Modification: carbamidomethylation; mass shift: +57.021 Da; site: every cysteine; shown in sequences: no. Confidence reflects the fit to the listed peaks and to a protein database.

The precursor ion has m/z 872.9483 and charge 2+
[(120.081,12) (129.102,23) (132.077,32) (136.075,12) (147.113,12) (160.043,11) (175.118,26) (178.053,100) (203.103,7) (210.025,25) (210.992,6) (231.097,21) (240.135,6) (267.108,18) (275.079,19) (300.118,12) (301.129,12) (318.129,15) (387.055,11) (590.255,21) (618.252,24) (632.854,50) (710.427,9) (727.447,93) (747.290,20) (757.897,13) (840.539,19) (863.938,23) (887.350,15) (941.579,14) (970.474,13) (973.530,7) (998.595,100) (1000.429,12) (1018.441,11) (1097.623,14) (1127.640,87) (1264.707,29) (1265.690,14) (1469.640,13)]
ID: TESYHEGTIPLQTLR (0.99)
Mods: none | Molecular formula: C76H121N21O26 | Theoretical neutral mass: 1743.8792 Da | Share of listed intensity explained: 68% | Neutral mass: 1743.882 Da | Residues whose order the peaks leave open: T1-E2, P10-L14
Peak labels: 136.075 (immonium Y), 175.118 (y1), 203.103 (a2), 231.097 (b2), 267.108 (internal HE), 300.118 (b3-H2O), 301.129 (internal YH), 318.129 (b3), 590.255 (a5), 618.252 (b5), 632.854 (y11(2+)), 710.427 (y6-NH3), 727.447 (y6), 747.290 (b6), 757.897 (y13(2+)), 840.539 (y7), 863.938 (parent-H2O(2+)), 887.350 (b8-H2O), 941.579 (y8), 998.595 (y9), 1000.429 (b9-H2O), 1018.441 (b9), 1127.640 (y10), 1264.707 (y11)

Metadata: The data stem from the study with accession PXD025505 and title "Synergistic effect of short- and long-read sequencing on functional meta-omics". Proteins co-extracted from frozen feces (Qiagen AllPrep, APP buffer precipitation); 1 µg run into one SDS gel band, in-gel reduction, alkylation and trypsin digestion; nanoLC-MS/MS with a 120 min gradient on a Q Exactive HF, data-dependent top-10. Experimental condition: organism: human gut metagenome; material: feces; clinical group: healthy; extract: protein fraction from sequential DNA/RNA/protein extraction, in-gel tryptic digest. Digest: trypsin. The instrument in this experiment was Q Exactive HF.